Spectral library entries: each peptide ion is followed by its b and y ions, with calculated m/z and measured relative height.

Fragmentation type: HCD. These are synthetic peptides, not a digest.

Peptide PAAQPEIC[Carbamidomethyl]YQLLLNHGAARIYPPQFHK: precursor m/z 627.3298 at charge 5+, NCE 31
m/z 1158.525 intensidad 13 (b10)
m/z 1133.616 intensidad 17 (y19^2)
m/z 1052.084 intensidad 40 (y18^2)
m/z 988.055 intensidad 142 (y17^2)
m/z 931.513 intensidad 160 (y16^2)
m/z 874.971 intensidad 199 (y15^2)
m/z 867.403 intensidad 80 (b8)
m/z 847.118 intensidad 33 (y21^3)
m/z 818.429 intensidad 156 (y14^2)
m/z 809.423 intensidad 172 (y20^3)
m/z 761.407 intensidad 109 (y13^2)
m/z 756.080 intensidad 153 (y19^3)
m/z 753.404 intensidad 105 (y6)
m/z 707.372 intensidad 203 (b7)
m/z 701.725 intensidad 71 (y18^3)
m/z 692.878 intensidad 116 (y12^2)
m/z 664.367 intensidad 19 (y11^2)
m/z 659.039 intensidad 207 (y17^3)
m/z 656.352 intensidad 32 (y5)
m/z 628.849 intensidad 22 (y10^2)
m/z 621.344 intensidad 175 (y16^3)
m/z 594.288 intensidad 476 (b6)
m/z 593.330 intensidad 14 (y9^2)
m/z 583.650 intensidad 71 (y15^3)
m/z 559.299 intensidad 8 (y4)
m/z 545.955 intensidad 40 (y14^3)
m/z 515.279 intensidad 14 (y8^2)
m/z 507.941 intensidad 31 (y13^3)
m/z 465.246 intensidad 73 (b5)
m/z 462.254 intensidad 6 (y12^3)
m/z 431.240 intensidad 38 (y3)
m/z 377.206 intensidad 11 (y6^2)
m/z 368.193 intensidad 999 (b4)
m/z 284.172 intensidad 95 (y2)
m/z 240.134 intensidad 142 (b3)
m/z 187.104 intensidad 7 (y4^3)
m/z 169.097 intensidad 115 (b2)
m/z 147.113 intensidad 85 (y1)

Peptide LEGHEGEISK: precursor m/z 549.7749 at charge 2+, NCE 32
m/z 985.458 intensidad 178 (y9)
m/z 952.437 intensidad 105 (b9)
m/z 865.405 intensidad 223 (b8)
m/z 856.416 intensidad 796 (y8)
m/z 799.394 intensidad 135 (y7)
m/z 752.321 intensidad 400 (b7)
m/z 662.336 intensidad 446 (y6)
m/z 623.278 intensidad 189 (b6)
m/z 566.257 intensidad 193 (b5)
m/z 533.293 intensidad 301 (y5)
m/z 493.233 intensidad 515 (y9^2)
m/z 437.214 intensidad 126 (b4)
m/z 428.712 intensidad 999 (y8^2)
m/z 400.201 intensidad 340 (y7^2)
m/z 376.664 intensidad 20 (b7^2)
m/z 347.229 intensidad 114 (y3)
m/z 300.155 intensidad 76 (b3)
m/z 243.134 intensidad 304 (b2)
m/z 234.145 intensidad 476 (y2)
m/z 147.113 intensidad 281 (y1)

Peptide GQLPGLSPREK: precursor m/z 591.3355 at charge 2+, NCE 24
m/z 1035.558 intensidad 6 (b10)
m/z 996.584 intensidad 50 (y9)
m/z 906.516 intensidad 3 (b9)
m/z 883.500 intensidad 841 (y8)
m/z 786.447 intensidad 59 (y7)
m/z 729.425 intensidad 18 (y6)
m/z 653.362 intensidad 22 (b7)
m/z 616.341 intensidad 97 (y5)
m/z 566.330 intensidad 38 (b6)
m/z 562.825 intensidad 5 (y10^2)
m/z 529.309 intensidad 63 (y4)
m/z 498.795 intensidad 359 (y9^2)
m/z 453.246 intensidad 8 (b5)
m/z 442.253 intensidad 999 (y8^2)
m/z 432.257 intensidad 2 (y3)
m/z 396.224 intensidad 10 (b4)
m/z 393.727 intensidad 8 (y7^2)
m/z 365.216 intensidad 2 (y6^2)
m/z 299.171 intensidad 304 (b3)
m/z 276.155 intensidad 3 (y2)
m/z 186.087 intensidad 710 (b2)
m/z 147.113 intensidad 8 (y1)